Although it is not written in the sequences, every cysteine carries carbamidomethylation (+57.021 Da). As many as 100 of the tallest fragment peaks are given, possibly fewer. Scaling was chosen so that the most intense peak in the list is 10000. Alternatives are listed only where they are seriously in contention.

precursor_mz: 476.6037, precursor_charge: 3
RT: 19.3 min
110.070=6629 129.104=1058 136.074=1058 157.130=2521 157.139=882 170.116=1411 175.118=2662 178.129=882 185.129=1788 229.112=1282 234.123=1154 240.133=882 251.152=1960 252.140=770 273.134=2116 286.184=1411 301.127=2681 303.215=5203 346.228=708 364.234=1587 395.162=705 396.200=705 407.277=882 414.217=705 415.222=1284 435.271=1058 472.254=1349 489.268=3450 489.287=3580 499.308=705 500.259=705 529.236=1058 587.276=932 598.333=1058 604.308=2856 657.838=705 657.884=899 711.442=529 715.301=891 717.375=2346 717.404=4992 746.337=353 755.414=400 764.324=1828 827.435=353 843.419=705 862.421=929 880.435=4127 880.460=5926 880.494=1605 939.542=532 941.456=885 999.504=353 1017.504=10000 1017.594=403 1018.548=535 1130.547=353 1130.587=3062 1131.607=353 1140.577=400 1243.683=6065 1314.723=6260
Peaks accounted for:
- y(1) +R, 175.118
- y(2) +K, 303.215
- y(4) +GE, 489.287
- y(5) +D, 604.308
- y(6) +L, 717.375
- y(7) +Y, 880.460
- y(8) +H, 1017.504
- y(9) +L, 1130.587
- y(10) +L, 1243.683
- y(11) +A, 1314.723
- b(2) +IA, 185.129
- b(8), 939.542
- y(2)-NH3, 286.184
- y(4)-NH3, 472.254
- y(5)-NH3, 587.276
- y(8)-H2O, 999.504
- y(8)-H2O²⁺, 500.259
- internal LH, 251.152
- internal LLH, 364.234
- internal LHY, 414.217
- internal ALLH, 435.271
- immonium H, 110.070
- immonium Y, 136.074
Peptide candidates:
1. IALLHYLDGEKR: very high
Modified residues: none | Formula: C65H106N18O18 | Matched intensity: 59% | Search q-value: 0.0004 | Neutral mass: 1426.789 Da

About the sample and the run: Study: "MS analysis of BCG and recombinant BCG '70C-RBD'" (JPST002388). Sample conditions: organism: Mycobacterium bovis BCG; medium: Sauton medium; extract: SDS-PAGE gel band, in-gel trypsin digest. Cleavage enzyme: trypsin. The instrument was TripleTOF 5600.